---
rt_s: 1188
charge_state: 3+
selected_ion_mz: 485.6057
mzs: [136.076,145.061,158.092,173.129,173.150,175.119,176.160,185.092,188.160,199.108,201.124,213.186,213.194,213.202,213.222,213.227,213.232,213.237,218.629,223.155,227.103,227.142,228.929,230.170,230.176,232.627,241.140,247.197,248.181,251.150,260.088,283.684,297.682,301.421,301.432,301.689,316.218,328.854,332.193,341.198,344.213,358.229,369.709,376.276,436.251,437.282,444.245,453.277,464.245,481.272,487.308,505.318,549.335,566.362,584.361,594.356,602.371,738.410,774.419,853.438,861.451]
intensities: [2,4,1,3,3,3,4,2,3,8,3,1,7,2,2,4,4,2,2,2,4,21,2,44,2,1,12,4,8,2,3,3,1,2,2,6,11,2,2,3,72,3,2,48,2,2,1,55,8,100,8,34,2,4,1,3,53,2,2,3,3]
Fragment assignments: 376.276 y(1) +K(+229.16), 505.318 y(2) +E, 602.371 y(3) +P, 301.689 y(3)^2, 774.419 y(5) +GD, 861.451 y(6) +S, 344.213 b(1) +(+229.16)-N, 481.272 b(2) +H, 241.140 b(2)^2, 594.356 b(3) +I, 297.682 b(3)^2, 341.198 b(4)^2 +S, 738.410 b(5) +G, 369.709 b(5)^2, 853.438 b(6) +D, 487.308 y(2)-H2O, 584.361 y(3)-H2O, 464.245 b(2)-NH3, 232.627 b(2)-NH3^2, 332.193 b(4)-H2O^2, 316.218 a(1), 453.277 a(2), 566.362 a(3), 145.061 internal SG, 173.129 internal IS-CO, 199.108 internal PE-CO, 201.124 internal IS, 223.155 internal HI-CO, 227.103 internal PE, 251.150 internal HI, 260.088 internal SGD, 230.170 cleaved tag
Top candidate: (+229.16)-NHISGDPEK(+229.16), 0.99
PTMs: a TMT 6/10/11-plex tag on the N-terminus and a TMT 6/10/11-plex tag on K9 | Chemical formula: C57[13C]8H105N15[15N]2O20 | Theoretical neutral mass: 1453.7931 Da | Bond coverage: 8 of 8 | Protein match: Rho GTPase-activating protein 32 (Arhgap32, Q811P8) | Location: 1157-1165 | Order not fixed by the main ion series: none

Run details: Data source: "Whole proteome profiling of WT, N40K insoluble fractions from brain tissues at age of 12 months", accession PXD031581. The biological material was derived from Mus musculus. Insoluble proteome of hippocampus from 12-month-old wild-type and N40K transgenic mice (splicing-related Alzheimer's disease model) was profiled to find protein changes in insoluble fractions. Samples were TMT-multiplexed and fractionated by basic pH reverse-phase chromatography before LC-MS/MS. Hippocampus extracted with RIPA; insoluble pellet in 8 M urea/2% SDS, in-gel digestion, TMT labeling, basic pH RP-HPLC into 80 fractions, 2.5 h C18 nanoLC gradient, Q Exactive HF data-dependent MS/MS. Conditions of this sample: run type: fraction series; material: hippocampus; time: 12 months of age; extract: RIPA-insoluble fraction (8 M urea, 2% SDS); tmt mix: wild type and N40K transgenic; fraction: 30. Digestion of the proteins employed trypsin. MS/MS on Q Exactive HF, fragmentation by HCD.